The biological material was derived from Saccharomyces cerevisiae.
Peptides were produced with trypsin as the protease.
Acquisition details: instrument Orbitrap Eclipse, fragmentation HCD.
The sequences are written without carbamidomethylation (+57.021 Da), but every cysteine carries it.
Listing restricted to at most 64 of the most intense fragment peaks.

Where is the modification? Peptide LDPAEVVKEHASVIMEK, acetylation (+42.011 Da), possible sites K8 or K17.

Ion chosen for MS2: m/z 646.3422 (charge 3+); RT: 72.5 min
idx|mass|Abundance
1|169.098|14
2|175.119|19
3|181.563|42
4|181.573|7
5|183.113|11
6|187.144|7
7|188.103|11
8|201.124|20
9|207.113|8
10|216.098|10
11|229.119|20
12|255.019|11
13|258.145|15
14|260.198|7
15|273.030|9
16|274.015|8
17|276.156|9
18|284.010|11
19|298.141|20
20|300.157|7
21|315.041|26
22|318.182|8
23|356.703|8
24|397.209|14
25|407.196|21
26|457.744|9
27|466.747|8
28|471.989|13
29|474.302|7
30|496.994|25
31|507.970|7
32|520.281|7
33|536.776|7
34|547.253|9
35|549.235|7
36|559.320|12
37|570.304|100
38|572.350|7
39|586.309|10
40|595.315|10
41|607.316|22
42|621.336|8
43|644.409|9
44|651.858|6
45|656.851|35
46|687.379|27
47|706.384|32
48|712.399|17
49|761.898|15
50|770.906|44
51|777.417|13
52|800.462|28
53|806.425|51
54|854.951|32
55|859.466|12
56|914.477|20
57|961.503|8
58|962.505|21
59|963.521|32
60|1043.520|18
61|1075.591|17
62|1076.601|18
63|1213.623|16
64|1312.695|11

Placement on K8 fits y3 at 407.196, y8 at 914.477 and y9 at 1043.520; placement on K17 does not. Position of the modification: K8. Written out: LDPAEVVK[Acetyl]EHASVIMEK.

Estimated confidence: 0.99
Interpreted peaks:
- 276.156: y2
- 407.196: y3
- 520.281: y4
- 706.384: y6
- 777.417: y7
- 914.477: y8
- 457.744: y8++
- 1043.520: y9
- 1213.623: y10
- 607.316: y10++
- 1312.695: y11
- 656.851: y11++
- 770.906: y13++
- 806.425: y14++
- 854.951: y15++
- 570.304: y15+++
- 229.119: b2
- 397.209: b4
- 258.145: y2-H2O
- 761.898: y13-H2O++
- 201.124: a2
- 298.141: internal-PAE
- 300.157: internal-AEV